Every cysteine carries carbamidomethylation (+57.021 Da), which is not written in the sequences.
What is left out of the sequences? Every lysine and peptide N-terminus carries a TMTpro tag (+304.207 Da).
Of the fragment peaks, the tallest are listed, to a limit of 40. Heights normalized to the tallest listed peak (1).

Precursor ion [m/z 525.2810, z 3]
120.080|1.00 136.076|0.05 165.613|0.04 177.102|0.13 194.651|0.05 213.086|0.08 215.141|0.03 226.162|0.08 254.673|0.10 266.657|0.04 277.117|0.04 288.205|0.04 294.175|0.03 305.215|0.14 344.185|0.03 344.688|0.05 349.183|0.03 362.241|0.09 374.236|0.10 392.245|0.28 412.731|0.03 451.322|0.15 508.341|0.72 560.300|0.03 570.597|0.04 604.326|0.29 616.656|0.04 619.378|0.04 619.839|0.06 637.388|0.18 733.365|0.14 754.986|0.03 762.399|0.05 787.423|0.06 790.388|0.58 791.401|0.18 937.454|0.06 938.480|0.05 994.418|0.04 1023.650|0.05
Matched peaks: 451.322: y1 +K; 226.162: y1++; 508.341: y2 +G; 254.673: y2++; 637.388: y3 +E; 392.245: b1 +S; 604.326: b3 +PD; 733.365: b4 +E; 790.388: b5 +G; 937.454: b6 +F; 619.378: y3-H2O; 412.731: y5-NH3++; 762.399: a5; 787.423: precursor++; 213.086: internal PD; 277.117: internal FE; 120.080: Imm-F; 305.215: intact tag
Sequence: SPDEGFEGK (99%)
Elemental formula: C57[13C]14H110N12[15N]4O23; Precursor error: -4.4 ppm; Observed mass: 1572.821 Da; Order not fixed by the main ion series: P2-D3

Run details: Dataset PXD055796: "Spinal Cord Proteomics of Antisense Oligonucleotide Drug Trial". The analysed material came from Homo sapiens. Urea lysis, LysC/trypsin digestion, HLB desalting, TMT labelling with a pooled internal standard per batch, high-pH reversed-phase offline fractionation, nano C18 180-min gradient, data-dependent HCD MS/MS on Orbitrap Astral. Recorded for this sample: run type: fraction series; material: spinal cord tissue; extract: high-pH reversed-phase peptide fraction; fraction: 49. The peptides result from digestion with trypsin. The spectra come from Orbitrap Astral, and fragmentation was by HCD.